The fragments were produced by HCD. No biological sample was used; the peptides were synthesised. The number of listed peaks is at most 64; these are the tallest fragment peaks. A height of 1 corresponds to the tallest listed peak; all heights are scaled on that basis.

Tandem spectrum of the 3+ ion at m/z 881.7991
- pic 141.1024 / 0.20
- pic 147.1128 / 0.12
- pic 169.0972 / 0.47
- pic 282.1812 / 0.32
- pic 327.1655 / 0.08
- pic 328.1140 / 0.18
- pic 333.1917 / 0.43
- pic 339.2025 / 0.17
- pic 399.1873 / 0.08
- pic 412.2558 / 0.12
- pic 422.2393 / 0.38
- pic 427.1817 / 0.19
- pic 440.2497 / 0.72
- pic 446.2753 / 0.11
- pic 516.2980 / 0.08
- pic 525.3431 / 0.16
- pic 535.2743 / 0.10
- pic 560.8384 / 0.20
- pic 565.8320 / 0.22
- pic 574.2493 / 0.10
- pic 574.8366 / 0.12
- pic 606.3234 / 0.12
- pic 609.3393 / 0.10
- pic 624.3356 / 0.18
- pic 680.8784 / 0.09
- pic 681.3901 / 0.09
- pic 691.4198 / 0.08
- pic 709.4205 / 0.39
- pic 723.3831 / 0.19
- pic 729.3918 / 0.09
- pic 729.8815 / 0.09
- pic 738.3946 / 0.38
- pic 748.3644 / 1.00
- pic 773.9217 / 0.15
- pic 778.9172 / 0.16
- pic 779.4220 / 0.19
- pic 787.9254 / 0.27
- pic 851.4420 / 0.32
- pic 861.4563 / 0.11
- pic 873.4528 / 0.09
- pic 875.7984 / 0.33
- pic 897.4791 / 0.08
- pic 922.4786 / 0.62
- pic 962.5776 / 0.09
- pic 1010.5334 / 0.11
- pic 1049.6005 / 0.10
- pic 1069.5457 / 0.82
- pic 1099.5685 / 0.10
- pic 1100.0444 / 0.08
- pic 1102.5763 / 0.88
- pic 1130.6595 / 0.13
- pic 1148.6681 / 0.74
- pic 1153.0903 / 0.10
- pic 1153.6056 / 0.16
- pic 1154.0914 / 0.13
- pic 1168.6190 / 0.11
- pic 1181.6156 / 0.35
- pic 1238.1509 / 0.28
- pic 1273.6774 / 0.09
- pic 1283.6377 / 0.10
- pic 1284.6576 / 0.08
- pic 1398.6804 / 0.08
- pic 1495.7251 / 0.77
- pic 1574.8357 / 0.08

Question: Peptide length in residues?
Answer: It has 24 residues.

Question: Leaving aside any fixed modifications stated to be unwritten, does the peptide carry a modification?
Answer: No.

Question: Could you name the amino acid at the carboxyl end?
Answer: Residue: lysine (K).

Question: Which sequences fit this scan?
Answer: PALGTPSPKLSVPDDVFAQNYIWK
Confidence: very strong, 99%
Runners-up: none

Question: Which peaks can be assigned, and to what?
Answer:
- 147.1128: y1
- 333.1917: y2
- 446.2753: y3
- 609.3393: y4
- 723.3831: y5
- 851.4420: y6
- 922.4786: y7
- 1069.5457: y8
- 535.2743: y8^2+
- 1168.6190: y9
- 1283.6377: y10
- 1398.6804: y11
- 1495.7251: y12
- 748.3644: y12^2+
- 1010.5334: y17^2+
- 1102.5763: y19^2+
- 1153.0903: y20^2+
- 1181.6156: y21^2+
- 1238.1509: y22^2+
- 1273.6774: y23^2+
- 169.0972: b2
- 282.1812: b3
- 339.2025: b4
- 440.2497: b5
- 624.3356: b7
- 962.5776: b10
- 1049.6005: b11
- 1148.6681: b12
- 574.8366: b12^2+
- 680.8784: b14^2+
- 738.3946: b15^2+
- 1574.8357: b16
- 787.9254: b16^2+
- 861.4563: b17^2+
- 1099.5685: b21^2+
- 422.2393: b5-18
- 606.3234: b7-18
- 516.2980: b11-18^2+
- 1130.6595: b12-18
- 565.8320: b12-18^2+
- 729.3918: b15-18^2+
- 729.8815: b15-17^2+
- 778.9172: b16-18^2+
- 779.4220: b16-17^2+
- 141.1024: a2
- 412.2558: a5
- 875.7984: precursor-18^3+
- 328.1140: PDD internal
- 399.1873: SVPD internal
- 427.1817: VPDD internal
- 525.3431: PKLSV internal
- 574.2493: PDDVF internal

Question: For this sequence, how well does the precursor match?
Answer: Theoretical m/z 881.7988; mass error +0.4 ppm.